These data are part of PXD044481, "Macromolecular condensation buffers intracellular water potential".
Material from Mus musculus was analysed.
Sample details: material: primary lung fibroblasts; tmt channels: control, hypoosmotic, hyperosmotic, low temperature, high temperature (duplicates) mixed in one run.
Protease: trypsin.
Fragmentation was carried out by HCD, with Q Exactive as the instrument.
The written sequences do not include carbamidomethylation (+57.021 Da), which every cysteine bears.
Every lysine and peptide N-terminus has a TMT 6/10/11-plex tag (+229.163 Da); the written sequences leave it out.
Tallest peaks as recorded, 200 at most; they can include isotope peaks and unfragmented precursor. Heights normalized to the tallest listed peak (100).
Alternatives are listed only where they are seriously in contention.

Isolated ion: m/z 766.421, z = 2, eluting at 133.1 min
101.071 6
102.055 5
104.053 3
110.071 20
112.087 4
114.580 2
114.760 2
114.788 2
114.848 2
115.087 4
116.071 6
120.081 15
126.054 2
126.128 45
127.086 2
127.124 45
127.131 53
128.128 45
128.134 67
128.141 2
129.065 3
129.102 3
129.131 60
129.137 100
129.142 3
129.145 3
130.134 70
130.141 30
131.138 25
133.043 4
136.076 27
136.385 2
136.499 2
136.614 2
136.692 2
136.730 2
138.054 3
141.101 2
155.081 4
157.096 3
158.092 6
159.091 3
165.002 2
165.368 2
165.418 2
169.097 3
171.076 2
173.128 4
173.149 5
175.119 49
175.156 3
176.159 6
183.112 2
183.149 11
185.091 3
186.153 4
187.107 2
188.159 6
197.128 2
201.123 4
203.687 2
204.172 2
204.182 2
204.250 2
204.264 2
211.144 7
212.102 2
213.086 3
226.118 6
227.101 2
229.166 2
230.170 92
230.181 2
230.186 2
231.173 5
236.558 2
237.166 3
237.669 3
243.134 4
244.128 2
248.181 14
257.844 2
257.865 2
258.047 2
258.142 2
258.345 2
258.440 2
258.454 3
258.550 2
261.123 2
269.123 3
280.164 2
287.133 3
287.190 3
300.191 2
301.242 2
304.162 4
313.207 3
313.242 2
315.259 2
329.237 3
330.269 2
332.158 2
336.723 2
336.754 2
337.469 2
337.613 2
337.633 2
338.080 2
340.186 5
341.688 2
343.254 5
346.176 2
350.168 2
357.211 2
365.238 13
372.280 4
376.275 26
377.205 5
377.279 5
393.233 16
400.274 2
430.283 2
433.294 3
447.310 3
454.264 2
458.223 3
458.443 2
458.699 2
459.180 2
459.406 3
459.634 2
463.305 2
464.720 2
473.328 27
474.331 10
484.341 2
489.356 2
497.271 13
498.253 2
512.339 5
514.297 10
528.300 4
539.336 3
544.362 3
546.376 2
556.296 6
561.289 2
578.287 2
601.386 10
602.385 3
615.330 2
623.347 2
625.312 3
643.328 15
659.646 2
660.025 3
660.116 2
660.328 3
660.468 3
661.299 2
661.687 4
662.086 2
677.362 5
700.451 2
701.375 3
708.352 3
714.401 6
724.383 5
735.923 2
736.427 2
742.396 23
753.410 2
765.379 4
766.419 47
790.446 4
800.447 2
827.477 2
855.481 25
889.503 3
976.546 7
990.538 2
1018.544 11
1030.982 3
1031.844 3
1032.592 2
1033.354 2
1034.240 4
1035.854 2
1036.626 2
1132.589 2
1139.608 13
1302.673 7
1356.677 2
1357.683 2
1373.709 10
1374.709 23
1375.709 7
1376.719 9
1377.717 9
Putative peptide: YYSVLYPLER, confident
Mods: only the fixed ones
Theoretical neutral mass: 1530.8285 Da
Share of listed intensity explained: 64%
Cleavages seen: 8 of 9
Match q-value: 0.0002
Protein's organism: Mus musculus
Residues whose order the peaks leave open: P7-L8
Assignments: 102.06 Imm-E | 112.09 Imm-R-NH3 | 126.13 tag reporter | 127.12 tag reporter | 127.13 tag reporter | 128.13 tag reporter | 128.13 tag reporter | 128.14 tag reporter | 129.13 tag reporter | 129.14 tag reporter | 129.14 tag reporter | 129.15 tag reporter | 130.13 tag reporter | 130.14 tag reporter | 131.14 tag reporter | 136.08 Imm-Y | 158.09 y1-NH3 | 175.12 y1 | 230.17 whole tag | 231.17 whole tag M+1 | 287.13 y2-NH3 | 300.19 int SVL | 304.16 y2 | 332.16 int YSV-H2O | 340.19 int PLE | 350.17 int YSV | 365.24 a1 | 393.23 b1 | 497.27 y4-NH3 | 514.30 y4 | 528.30 a2 | 556.30 b2 | 615.33 a3 | 625.31 b3-H2O | 643.33 b3 | 660.33 y5-NH3 | 677.36 y5 | 714.40 a4 | 724.38 b4-H2O | 742.40 b4 | 766.42 p²⁺ | 790.45 y6 | 855.48 b5 | 976.55 y8 | 1018.54 b6 | 1139.61 y9
Likely also present: M(+15.99)PSFGVSAPGKPSLEASLEVGAPK [z=4] - 376.28 y1 | 473.33 y2 | 544.36 y3 | 561.29 b3 | 601.39 y4 | 700.45 y5 | 765.38 b5